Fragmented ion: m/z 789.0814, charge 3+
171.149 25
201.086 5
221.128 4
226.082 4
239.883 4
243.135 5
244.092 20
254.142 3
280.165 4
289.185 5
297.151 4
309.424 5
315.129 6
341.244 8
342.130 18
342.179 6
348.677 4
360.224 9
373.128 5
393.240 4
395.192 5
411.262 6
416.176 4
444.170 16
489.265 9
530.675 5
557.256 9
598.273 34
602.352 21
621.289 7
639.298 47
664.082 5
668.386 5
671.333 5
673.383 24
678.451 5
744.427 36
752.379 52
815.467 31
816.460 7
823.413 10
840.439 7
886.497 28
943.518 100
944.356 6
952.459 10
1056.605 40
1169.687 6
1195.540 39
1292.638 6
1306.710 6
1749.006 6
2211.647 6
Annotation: {"y3": 289.185, "y4": 360.224, "y5": 489.265, "y6": 602.352, "y7": 673.383, "y8": 744.427, "y9": 815.467, "y10": 886.497, "y11": 943.518, "y12": 1056.605, "y13": 1169.687, "b3": 342.130, "b6": 639.298, "b7": 752.379, "b8": 823.413, "b9": 952.459, "b11": 1195.540, "b6-H2O": 621.289, "internal AE": 201.086, "internal EN-H2O": 226.082, "internal EL": 243.135, "internal EN": 244.092, "internal AEN": 315.129, "internal PTVI": 411.262, "internal AENE": 444.170}
Call: PEDPTVIAENELLGAAAAIEAAAK picked at isotope +1 (probable)
Calculated mass: 2363.2220 Da | Bonds covered: 16 of 23 | From protein: Talin-1 (TLN1, Q9Y490) | Residues: 2298-2321 | Taxon: Homo sapiens | Stretches of unproven order: P1-D3, P4-V6, N10-E11, A22-K24

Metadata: The sample was obtained from Homo sapiens. Sample conditions: material: extracellular vesicles from monocyte-derived macrophages. Spectra were acquired by HCD fragmentation.